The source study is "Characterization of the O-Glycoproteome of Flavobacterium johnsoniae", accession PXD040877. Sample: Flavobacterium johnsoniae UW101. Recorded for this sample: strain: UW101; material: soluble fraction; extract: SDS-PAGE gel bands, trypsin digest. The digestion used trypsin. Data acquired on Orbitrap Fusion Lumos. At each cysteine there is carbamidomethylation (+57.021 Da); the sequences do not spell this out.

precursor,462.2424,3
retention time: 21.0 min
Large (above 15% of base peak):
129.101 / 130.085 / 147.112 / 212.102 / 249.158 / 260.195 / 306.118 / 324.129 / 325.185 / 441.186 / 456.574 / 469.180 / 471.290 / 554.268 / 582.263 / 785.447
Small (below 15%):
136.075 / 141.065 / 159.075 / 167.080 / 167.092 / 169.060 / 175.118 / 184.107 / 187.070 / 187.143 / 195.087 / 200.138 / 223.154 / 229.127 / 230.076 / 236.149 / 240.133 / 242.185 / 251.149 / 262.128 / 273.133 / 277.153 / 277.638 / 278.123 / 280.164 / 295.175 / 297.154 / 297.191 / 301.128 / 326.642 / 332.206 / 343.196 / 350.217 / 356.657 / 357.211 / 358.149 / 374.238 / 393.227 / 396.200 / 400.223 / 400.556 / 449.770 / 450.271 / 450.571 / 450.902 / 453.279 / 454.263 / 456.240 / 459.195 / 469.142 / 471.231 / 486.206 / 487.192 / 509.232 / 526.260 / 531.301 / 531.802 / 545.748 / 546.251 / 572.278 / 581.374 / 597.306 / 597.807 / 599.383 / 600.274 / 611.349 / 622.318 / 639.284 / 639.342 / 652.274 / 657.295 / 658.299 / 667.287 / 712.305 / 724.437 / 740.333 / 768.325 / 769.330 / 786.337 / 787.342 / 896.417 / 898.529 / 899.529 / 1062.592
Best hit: EGHYIGEKPNIK
Reliability: 0.99
Modified residues: none
Elemental formula: C62H97N17O19
Monoisotopic mass: 1383.7147 Da
Mass error: -6.7 ppm
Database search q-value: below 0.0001
Precursor neutral mass: 1383.705 Da
Residues the ladder does not order: E1-G2
Assigned peaks: 129.10 -> y1-H2O, 130.09 -> y1-NH3, 136.08 -> Y immonium, 147.11 -> y1, 159.08 -> a2, 167.09 -> internal-GH-CO, 169.06 -> b2-H2O, 184.11 -> internal-PN-CO, 187.07 -> b2, 195.09 -> internal-GH, 212.10 -> internal-PN, 236.15 -> y4 2+, 242.19 -> y2-H2O, 249.16 -> internal-YI-CO, 260.20 -> y2, 273.13 -> internal-HY-CO, 277.15 -> internal-YI, 301.13 -> internal-HY, 306.12 -> b3-H2O, 324.13 -> b3, 325.19 -> internal-PNI, 357.21 -> y3-NH3, 358.15 -> internal-GHY, 374.24 -> y3, 393.23 -> y7 2+, 400.22 -> y10 3+, 449.77 -> y8 2+, 453.28 -> y4-H2O, 454.26 -> y4-NH3, 456.24 -> parent-H2O 3+, 459.20 -> a4, 469.18 -> b4-H2O, 471.23 -> internal-GHYI, 471.29 -> y4, 487.19 -> b4, 531.30 -> y9 2+, 572.28 -> a5, 582.26 -> b5-H2O, 599.38 -> y5, 600.27 -> b5, 639.28 -> b6-H2O, 657.30 -> b6, 768.33 -> b7-H2O, 785.45 -> y7, 786.34 -> b7, 896.42 -> b8-H2O, 898.53 -> y8